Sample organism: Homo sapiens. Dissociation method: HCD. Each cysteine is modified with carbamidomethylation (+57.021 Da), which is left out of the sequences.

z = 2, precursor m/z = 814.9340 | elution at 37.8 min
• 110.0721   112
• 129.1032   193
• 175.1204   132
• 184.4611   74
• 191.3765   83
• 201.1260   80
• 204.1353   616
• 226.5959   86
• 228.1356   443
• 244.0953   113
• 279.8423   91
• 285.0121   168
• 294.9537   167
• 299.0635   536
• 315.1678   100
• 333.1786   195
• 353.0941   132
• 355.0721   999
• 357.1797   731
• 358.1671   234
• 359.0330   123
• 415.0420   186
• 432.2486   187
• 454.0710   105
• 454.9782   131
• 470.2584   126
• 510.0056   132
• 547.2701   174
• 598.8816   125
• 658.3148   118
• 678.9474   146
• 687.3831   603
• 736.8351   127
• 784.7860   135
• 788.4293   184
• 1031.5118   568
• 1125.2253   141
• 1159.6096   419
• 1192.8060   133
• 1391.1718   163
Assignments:
y2 204.1353
y3 333.1786
y4 432.2486
y5 547.2701
y7 788.4293
y9 1031.5118
y10 1159.6096
b2 228.1356
b3 357.1797
b4 470.2584
y1-H2O 129.1032
y3-H2O 315.1678
y6-NH3 658.3148
int. NE 244.0953
ID: LNELKDQIQDVEGK (99%)
PTMs: none
Elemental formula: C69H117N19O26
Protein: Leucine-rich repeat flightless-interacting protein 1 (LRRFIP1, Q32MZ4)
Observed mass: 1627.853 Da